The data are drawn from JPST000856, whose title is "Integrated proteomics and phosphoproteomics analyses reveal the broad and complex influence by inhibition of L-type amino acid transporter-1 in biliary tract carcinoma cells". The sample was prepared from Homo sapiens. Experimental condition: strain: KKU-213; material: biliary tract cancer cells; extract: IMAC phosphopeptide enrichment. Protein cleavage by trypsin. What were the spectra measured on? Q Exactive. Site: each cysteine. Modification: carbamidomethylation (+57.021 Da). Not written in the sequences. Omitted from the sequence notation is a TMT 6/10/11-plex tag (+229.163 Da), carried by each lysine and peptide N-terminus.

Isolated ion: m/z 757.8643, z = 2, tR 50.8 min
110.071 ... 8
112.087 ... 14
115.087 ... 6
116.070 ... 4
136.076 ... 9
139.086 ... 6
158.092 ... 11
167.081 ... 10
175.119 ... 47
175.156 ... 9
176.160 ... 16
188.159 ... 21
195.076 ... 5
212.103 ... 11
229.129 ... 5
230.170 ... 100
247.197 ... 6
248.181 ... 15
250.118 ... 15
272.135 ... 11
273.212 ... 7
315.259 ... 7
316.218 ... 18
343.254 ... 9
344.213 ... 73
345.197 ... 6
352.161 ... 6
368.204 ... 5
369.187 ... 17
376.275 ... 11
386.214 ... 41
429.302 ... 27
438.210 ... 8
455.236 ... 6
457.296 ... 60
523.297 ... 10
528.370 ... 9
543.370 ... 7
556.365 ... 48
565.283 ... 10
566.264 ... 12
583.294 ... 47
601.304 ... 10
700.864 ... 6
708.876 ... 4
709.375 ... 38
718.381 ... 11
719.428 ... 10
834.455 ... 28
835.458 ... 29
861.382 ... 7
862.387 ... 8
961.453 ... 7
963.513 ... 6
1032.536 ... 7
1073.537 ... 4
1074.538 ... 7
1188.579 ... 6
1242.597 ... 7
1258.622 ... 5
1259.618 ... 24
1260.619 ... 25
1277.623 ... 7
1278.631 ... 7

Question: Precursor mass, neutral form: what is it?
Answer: It is 1513.714 Da, since (m/z − 1.00728) × 2 gives that value.

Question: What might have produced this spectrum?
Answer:
  NLVYDQS[Phospho]PNR	0.99

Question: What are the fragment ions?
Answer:
  175.119 y1+
  386.214 y3+
  344.213 b1+
  457.296 b2+
  556.365 b3+
  719.428 b4+
  834.455 b5+
  158.092 y1-NH3+
  272.135 y2-NH3+
  368.204 y3-H2O+
  369.187 y3-NH3+
  455.236 y4-H3PO4+
  583.294 y5-H3PO4+
  861.382 y7-H3PO4+
  1073.537 y9-H3PO4+
  316.218 a1+
  429.302 a2+
  528.370 a3+
  708.876 precursor-H3PO4++
  212.103 internal PN
  112.087 imm. R-NH3
  136.076 imm. Y
  230.170 cleaved tag
  835.458 b5+ isotope

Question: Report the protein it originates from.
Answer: Nuclear distribution protein nudE homolog 1 (NDE1, Q9NXR1), residues 276 to 285.

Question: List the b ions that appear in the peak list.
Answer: b1, b2, b3, b4 and b5.

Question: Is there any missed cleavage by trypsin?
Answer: The peptide contains none.

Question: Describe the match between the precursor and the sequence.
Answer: The m/z should be 757.8637 in theory, so the error is +0.7 ppm.